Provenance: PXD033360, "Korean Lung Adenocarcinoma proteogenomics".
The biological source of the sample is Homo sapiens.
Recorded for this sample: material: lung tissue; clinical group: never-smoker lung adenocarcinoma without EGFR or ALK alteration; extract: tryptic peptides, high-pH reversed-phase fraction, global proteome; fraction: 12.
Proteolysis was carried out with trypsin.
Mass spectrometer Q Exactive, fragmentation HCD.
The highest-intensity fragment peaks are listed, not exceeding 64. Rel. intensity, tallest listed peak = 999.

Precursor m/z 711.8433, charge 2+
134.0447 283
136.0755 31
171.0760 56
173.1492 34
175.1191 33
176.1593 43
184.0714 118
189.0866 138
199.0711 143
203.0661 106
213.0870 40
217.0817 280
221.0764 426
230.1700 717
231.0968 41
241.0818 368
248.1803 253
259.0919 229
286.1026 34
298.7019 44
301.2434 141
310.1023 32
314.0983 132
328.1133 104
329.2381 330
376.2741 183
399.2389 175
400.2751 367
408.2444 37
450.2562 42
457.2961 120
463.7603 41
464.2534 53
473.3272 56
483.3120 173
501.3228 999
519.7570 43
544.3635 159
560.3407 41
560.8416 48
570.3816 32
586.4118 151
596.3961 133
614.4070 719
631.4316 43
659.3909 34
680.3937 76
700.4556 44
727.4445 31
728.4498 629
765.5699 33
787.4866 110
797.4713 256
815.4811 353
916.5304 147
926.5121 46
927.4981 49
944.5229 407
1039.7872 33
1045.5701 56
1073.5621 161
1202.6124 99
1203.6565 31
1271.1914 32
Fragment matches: 134.0447 y1; 221.0764 y2; 329.2381 b1; 400.2751 b2; 501.3228 b3; 614.4070 b4; 728.4498 b5; 815.4811 b6; 944.5229 b7; 1073.5621 b8; 1202.6124 b9; 203.0661 y2-18; 483.3120 b3-18; 596.3961 b4-18; 797.4713 b6-18; 926.5121 b7-18; 927.4981 b7-17; 301.2434 a1; 473.3272 a3; 586.4118 a4; 700.4556 a5; 787.4866 a6; 916.5304 a7; 1045.5701 a8; 189.0866 SE-28 internal; 199.0711 SE-18 internal; 217.0817 SE internal; 231.0968 EE-28 internal; 241.0818 EE-18 internal; 259.0919 EE internal; 230.1700 tag ion
First choice: (+229.16)-VATLNSEEESD
Reliability: 0.99
Chemical formula: C55[13C]4H96N13[15N]O26
Precursor error: -0.3 ppm
Matched intensity: 78%
Bond coverage: 10 of 10
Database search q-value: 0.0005
From protein: Vigilin (HDLBP, Q00341)
Taxon: Homo sapiens
Measured neutral mass: 1421.672 Da
Specificity: one end was not made by the enzyme
Stretches of unproven order: none